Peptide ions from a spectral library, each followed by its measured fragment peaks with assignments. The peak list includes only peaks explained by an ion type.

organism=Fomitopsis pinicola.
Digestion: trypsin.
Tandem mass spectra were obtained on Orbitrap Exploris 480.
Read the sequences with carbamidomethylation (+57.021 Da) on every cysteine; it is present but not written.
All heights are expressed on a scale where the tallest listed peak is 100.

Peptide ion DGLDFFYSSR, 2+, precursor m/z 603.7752
(120.081,100) [F immonium]; (175.119,27) [y1]; (286.139,17) [b3]; (349.184,16) [y3]; (401.160,17) [b4]
(512.243,24) [y4]; (659.317,72) [y5]; (806.378,70) [y6]; (921.410,83) [y7]
Chance of being right: 99%

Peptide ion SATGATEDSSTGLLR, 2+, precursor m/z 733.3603
(131.082,28) [a2]; (145.097,3) [internal AT-CO]; (155.082,3) [internal AT-H2O]; (159.077,56) [b2]; (173.092,6) [internal AT]
(175.119,16) [y1]; (203.103,5) [internal TE-CO]; (212.104,11) [internal ATG-H2O]; (213.086,3) [internal TE-H2O]; (230.114,20) [internal ATG]
(231.097,6) [internal TE]; (242.114,9) [b3-H2O]; (260.125,13) [b3]; (288.203,10) [y2]; (299.135,27) [b4-H2O]
(317.145,7) [b4]; (331.162,6) [internal TGAT]; (346.126,4) [internal TED]; (360.188,5) [a5]; (370.173,17) [b5-H2O]
(388.183,7) [b5]; (401.285,4) [y3]; (458.310,10) [y4]; (559.358,13) [y5]; (566.288,6) [y11-H2O 2+]
(594.794,4) [y12-H2O 2+]; (645.325,9) [y13-H2O 2+]; (645.816,5) [y13-NH3 2+]; (646.391,12) [y6]; (848.449,80) [y8]
(959.482,9) [y9-H2O]; (977.491,66) [y9]; (1060.532,7) [y10-H2O]; (1078.539,100) [y10]; (1131.560,4) [y11-H2O]
(1149.580,24) [y11]; (1188.597,5) [y12-H2O]; (1189.566,4) [y12-NH3]; (1206.601,57) [y12]; (1307.643,15) [y13]
Chance of being right: 99%